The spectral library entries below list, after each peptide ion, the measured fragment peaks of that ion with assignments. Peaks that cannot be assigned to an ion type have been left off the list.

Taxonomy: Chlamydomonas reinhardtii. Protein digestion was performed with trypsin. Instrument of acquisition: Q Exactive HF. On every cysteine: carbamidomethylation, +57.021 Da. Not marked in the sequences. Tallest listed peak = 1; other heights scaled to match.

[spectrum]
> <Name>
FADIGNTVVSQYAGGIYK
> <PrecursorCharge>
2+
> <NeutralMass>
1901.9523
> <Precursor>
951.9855
120.081	0.05 = imm F
129.103	0.02 = y1-H2O
136.076	0.03 = imm Y
201.124	0.05 = int TV
216.099	0.03 = int NT
219.113	0.05 = b2
310.177	0.10 = y2
334.139	0.38 = b3
537.302	0.33 = y5
608.341	0.20 = y6
771.404	0.34 = y7
986.488	0.70 = y9
1085.566	1.00 = y10
1184.623	0.78 = y11
1456.742	0.68 = y14
Match confidence: near certain

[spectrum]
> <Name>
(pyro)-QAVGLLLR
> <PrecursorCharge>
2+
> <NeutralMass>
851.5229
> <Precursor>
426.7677
175.119	0.10 = y1
282.145	0.16 = b3
288.203	0.13 = y2
339.167	0.23 = b4
401.288	0.42 = y3
514.375	0.33 = y4
571.393	1.00 = y5
Match confidence: near certain

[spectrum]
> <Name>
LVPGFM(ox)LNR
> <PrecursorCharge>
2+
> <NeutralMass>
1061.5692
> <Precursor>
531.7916
120.081	0.12 = imm F
175.119	0.24 = y1
185.164	0.18 = a2
289.160	0.06 = y2
402.245	0.06 = y3
425.715	0.37 = y7²⁺
632.348	0.31 = y5-CH4SO
689.373	1.00 = y6-CH4SO
696.355	0.28 = y5
753.371	0.98 = y6
786.424	0.27 = y7-CH4SO
850.425	0.34 = y7
Match confidence: near certain